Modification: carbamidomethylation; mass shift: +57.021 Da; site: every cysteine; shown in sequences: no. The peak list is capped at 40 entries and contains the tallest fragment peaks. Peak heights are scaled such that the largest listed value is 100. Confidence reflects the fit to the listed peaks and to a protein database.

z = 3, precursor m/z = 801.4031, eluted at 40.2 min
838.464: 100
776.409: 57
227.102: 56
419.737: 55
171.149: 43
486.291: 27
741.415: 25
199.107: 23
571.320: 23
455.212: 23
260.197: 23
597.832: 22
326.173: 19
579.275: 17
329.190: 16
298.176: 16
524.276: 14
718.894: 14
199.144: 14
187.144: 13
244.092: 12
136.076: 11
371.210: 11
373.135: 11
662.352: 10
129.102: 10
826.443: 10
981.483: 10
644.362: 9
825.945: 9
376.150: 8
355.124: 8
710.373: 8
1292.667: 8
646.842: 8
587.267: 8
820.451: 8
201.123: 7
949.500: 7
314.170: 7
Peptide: TLNEEPVTPEPEVEPPSAPELK
Estimated probability: 90%
Alternatives: none
Modified residues: none; Chemical formula: C106H168N24O39; Monoisotopic mass: 2401.1901 Da; Intensity explained: 67%; Backbone bonds with an ion: 8 of 21; Protein's organism: Homo sapiens
Fragment ions: [(129.102, "y1-18"), (187.144, "a2"), (199.107, "internal TP"), (201.123, "internal VT"), (227.102, "internal EP"), (244.092, "internal NE"), (260.197, "y2"), (298.176, "internal PVT"), (314.170, "y6-17^2+"), (326.173, "internal EPV"), (355.124, "internal NEE-18"), (371.210, "y7^2+"), (373.135, "internal NEE"), (419.737, "y8^2+"), (455.212, "internal EEPV"), (486.291, "y4"), (579.275, "internal PPSAPE"), (587.267, "b5"), (644.362, "y6"), (646.842, "y12^2+"), (741.415, "y7"), (820.451, "y8-18"), (838.464, "y8"), (949.500, "y9-18"), (981.483, "b9"), (1292.667, "y12")]

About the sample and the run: The biological source of the sample is Homo sapiens. Fragmented by HCD.